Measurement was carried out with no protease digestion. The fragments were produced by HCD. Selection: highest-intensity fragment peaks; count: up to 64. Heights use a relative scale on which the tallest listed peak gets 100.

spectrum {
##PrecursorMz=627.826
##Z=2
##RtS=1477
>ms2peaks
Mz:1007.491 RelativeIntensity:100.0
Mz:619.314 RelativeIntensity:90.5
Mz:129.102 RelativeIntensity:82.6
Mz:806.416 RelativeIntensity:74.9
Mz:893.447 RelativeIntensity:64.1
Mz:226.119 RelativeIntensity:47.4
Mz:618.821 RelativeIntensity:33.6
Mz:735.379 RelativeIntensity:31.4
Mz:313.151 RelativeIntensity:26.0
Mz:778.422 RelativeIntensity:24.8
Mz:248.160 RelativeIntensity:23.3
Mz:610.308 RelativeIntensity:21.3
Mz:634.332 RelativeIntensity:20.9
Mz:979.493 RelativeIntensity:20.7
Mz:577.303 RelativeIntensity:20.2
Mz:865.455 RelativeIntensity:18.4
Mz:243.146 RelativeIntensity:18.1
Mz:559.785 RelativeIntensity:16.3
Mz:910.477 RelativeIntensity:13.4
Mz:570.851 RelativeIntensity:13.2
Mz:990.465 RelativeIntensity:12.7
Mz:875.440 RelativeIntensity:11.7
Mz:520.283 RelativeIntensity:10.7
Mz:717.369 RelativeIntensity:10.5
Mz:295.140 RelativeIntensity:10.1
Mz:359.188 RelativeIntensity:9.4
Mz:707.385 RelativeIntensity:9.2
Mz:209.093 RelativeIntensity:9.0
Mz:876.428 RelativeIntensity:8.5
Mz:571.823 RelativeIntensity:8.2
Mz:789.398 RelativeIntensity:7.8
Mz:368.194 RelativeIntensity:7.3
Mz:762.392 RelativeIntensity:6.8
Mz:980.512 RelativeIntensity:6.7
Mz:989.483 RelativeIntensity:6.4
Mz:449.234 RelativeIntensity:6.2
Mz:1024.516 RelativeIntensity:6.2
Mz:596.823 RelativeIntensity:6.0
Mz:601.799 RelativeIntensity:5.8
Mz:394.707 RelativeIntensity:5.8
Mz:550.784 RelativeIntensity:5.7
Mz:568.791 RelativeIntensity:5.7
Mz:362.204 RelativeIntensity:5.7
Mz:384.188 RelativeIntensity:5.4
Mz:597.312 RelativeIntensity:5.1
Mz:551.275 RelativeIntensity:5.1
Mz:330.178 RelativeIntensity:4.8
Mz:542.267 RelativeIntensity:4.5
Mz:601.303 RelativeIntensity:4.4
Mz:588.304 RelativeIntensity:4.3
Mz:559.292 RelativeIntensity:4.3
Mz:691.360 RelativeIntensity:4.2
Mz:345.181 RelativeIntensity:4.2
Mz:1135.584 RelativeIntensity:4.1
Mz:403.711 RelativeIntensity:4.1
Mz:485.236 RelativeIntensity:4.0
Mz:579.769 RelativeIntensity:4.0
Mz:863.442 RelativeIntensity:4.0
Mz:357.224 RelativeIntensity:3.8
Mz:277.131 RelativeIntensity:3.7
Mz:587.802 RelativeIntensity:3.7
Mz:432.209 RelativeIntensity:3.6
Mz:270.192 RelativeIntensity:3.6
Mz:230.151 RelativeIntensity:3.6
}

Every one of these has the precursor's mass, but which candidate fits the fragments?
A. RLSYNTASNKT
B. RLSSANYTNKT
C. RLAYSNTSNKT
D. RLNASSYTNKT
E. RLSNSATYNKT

Select A (RLSYNTASNKT).

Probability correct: 0.99
Explained peaks: 230.151 is y2-H2O+, 243.146 is int NK, 248.160 is y2+, 270.192 is b2+, 330.178 is int SNK, 357.224 is b3+, 359.188 is b6-H2O++, 362.204 is y3+, 368.194 is b6++, 394.707 is b7-H2O++, 403.711 is b7++, 432.209 is y4-NH3+, 449.234 is y4+, 520.283 is b4+, 559.292 is b10-H2O++, 559.785 is b10-NH3++, 618.821 is precursor-H2O++, 619.314 is precursor-NH3++, 634.332 is b5+, 707.385 is a6+, 717.369 is b6-H2O+, 735.379 is b6+, 778.422 is a7+, 806.416 is b7+, 865.455 is a8+, 875.440 is b8-H2O+, 876.428 is b8-NH3+, 893.447 is b8+, 979.493 is a9+, 989.483 is b9-H2O+, 990.465 is b9-NH3+, 1007.491 is b9+, 1135.584 is b10+